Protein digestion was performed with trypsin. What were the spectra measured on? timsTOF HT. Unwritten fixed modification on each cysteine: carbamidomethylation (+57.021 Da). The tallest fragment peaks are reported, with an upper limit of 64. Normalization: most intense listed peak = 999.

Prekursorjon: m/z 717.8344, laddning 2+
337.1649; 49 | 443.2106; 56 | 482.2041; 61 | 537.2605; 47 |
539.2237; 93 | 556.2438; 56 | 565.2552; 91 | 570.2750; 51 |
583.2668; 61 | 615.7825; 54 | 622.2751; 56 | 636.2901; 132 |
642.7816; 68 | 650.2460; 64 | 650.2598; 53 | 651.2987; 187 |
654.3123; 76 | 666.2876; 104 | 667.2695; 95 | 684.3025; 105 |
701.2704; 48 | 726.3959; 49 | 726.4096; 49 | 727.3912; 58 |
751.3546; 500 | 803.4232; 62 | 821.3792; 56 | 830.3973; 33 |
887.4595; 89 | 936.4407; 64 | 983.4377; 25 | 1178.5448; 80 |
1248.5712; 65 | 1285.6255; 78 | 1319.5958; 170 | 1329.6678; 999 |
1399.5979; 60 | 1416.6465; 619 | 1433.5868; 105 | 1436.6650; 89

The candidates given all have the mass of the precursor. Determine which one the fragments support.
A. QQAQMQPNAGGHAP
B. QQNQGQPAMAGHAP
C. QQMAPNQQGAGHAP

Answer B: QQNQGQPAMAGHAP. The matched b and y ions number 3 for A, 10 for B and 5 for C.

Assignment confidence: confident, 99%
Annotation:
* 751.3546 = y8
* 651.2987 = b13-18^2
* 1319.5958 = b13
* 684.3025 = b6
* 666.2876 = b6-18
* 667.2695 = b6-17
* 539.2237 = b5-17
* 565.2552 = int. PAMAGH
* 1178.5448 = y12
* 654.3123 = y7
* 1248.5712 = b12
* 936.4407 = y10
* 482.2041 = b4-17
* 583.2668 = y6
* 556.2438 = b5
* 615.7825 = b12-18^2
* 337.1649 = int. AGHA
* 983.4377 = b9